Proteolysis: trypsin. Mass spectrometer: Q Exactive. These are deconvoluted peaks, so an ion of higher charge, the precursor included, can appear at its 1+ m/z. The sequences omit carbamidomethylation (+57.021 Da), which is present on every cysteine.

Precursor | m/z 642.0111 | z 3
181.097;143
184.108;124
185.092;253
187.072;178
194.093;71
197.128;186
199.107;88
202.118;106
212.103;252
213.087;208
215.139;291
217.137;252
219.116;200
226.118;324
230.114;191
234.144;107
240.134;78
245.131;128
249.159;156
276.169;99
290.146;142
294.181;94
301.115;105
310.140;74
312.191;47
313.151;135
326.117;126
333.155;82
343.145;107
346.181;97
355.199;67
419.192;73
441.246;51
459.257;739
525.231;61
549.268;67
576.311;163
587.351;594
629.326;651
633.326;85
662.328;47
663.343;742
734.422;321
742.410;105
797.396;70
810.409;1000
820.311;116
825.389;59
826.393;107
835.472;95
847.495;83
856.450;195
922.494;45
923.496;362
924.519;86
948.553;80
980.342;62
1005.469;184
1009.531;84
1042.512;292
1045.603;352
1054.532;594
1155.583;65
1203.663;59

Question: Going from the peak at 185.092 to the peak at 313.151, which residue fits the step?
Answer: The difference is 128.059, which corresponds to glutamine (Q), residue mass 128.059.

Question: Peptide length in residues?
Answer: Number of residues: 18.

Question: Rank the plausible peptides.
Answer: SPQPDPVGTPTIFKPQSK (prob. 99%)

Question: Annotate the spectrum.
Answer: 459.257 y4 | 587.351 y5 | 1045.603 y9 | 734.422 y6 | 185.092 b2 | 313.151 b3 | 234.144 y2 | 294.181 y5++ | 847.495 y7 | 948.553 y8 | 310.140 internal PDP | 355.199 internal PVGT | 525.231 b5 | 1203.663 y11 | 441.246 y4-H2O | 312.191 internal PTI

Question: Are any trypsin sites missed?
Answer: No missed sites.

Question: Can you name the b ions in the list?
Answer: b2, b3 and b5.

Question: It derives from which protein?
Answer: Proliferation marker protein Ki-67 (MKI67, P46013), residues 2223 to 2240.